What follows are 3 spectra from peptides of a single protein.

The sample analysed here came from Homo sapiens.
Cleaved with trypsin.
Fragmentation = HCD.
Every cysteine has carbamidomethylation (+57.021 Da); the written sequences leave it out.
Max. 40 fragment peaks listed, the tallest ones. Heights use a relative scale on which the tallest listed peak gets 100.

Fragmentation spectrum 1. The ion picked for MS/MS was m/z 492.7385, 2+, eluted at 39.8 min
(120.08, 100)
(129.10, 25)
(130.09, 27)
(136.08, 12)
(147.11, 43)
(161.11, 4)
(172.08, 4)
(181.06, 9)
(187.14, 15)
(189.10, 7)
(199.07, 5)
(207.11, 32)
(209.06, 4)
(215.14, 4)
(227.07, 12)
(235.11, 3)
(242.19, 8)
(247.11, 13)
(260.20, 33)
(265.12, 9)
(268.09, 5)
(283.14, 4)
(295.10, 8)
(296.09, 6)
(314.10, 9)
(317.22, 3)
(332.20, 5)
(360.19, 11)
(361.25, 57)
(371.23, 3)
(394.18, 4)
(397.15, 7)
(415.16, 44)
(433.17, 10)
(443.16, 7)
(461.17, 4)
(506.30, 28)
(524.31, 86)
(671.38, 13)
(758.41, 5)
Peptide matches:
1. (-17.03)-QDSFYTLK 99%
Matched peaks: 120.08 = F immonium; 129.10 = y1-H2O; 130.09 = y1-NH3; 136.08 = Y immonium; 147.11 = y1; 187.14 = internal-TL-CO; 199.07 = a2; 207.11 = internal-SF-CO; 209.06 = b2-H2O; 215.14 = internal-TL; 227.07 = b2; 235.11 = internal-SF; 242.19 = y2-H2O; 247.11 = internal-YT-H2O; 260.20 = y2; 265.12 = internal-YT; 296.09 = b3-H2O; 314.10 = b3; 361.25 = y3; 433.17 = a4; 443.16 = b4-H2O; 461.17 = b4; 506.30 = y4-H2O; 524.31 = y4; 671.38 = y5; 758.41 = y6

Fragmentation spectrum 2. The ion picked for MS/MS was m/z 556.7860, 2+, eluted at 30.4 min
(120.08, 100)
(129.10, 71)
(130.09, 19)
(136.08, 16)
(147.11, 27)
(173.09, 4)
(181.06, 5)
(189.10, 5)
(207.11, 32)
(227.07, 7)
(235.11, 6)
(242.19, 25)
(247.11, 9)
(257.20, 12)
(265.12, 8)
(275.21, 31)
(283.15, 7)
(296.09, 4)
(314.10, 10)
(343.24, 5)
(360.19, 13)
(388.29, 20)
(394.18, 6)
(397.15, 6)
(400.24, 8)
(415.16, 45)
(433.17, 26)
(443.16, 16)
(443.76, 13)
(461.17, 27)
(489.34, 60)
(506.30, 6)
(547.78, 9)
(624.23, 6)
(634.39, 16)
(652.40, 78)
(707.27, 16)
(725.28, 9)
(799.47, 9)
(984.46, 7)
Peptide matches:
1. (-17.03)-QDSFYTLKK 99%
Matched peaks: 120.08 = F immonium; 129.10 = y1-H2O; 130.09 = y1-NH3; 136.08 = Y immonium; 147.11 = y1; 207.11 = internal-SF-CO; 227.07 = b2; 235.11 = internal-SF; 242.19 = internal-LK; 247.11 = internal-YT-H2O; 257.20 = y2-H2O; 265.12 = internal-YT; 275.21 = y2; 296.09 = b3-H2O; 314.10 = b3; 343.24 = internal-TLK; 388.29 = y3; 400.24 = y6++; 433.17 = a4; 443.16 = b4-H2O; 443.76 = y7++; 461.17 = b4; 489.34 = y4; 506.30 = internal-YTLK; 547.78 = prec-H2O++; 624.23 = b5; 634.39 = y5-H2O; 652.40 = y5; 707.27 = b6-H2O; 725.28 = b6; 799.47 = y6

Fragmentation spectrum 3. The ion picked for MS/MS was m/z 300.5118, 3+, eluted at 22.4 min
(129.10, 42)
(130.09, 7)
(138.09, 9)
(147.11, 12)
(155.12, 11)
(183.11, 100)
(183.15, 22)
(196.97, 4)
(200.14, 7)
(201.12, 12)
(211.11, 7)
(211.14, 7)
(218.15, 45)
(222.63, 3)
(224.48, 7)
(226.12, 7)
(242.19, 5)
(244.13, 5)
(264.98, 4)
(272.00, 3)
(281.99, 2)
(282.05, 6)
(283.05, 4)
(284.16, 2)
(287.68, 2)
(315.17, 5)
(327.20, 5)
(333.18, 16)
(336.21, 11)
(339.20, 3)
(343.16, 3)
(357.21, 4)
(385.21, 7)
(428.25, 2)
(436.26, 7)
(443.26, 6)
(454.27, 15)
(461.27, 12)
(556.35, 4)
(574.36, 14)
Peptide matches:
1. EVPLKDAK 99%
Matched peaks: 129.10 = y1-H2O; 130.09 = y1-NH3; 147.11 = y1; 200.14 = y2-H2O; 201.12 = a2; 211.11 = b2-H2O; 218.15 = y2; 222.63 = y4-NH3++; 224.48 = y6+++; 287.68 = y5++; 315.17 = y3-H2O; 327.20 = y6-H2O++; 333.18 = y3; 336.21 = y6++; 357.21 = internal-LKD; 428.25 = internal-LKDA; 443.26 = y4-H2O; 454.27 = internal-PLKD; 461.27 = y4; 556.35 = y5-H2O; 574.36 = y5

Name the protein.
Ras-related protein Rab-31 (RAB31, Q13636).

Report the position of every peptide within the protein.
QDSFYTLK (91-98), QDSFYTLKK (91-99), EVPLKDAK (128-135).

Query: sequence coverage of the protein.
The sequence coverage is 17 of 195 residues, equal to 9%.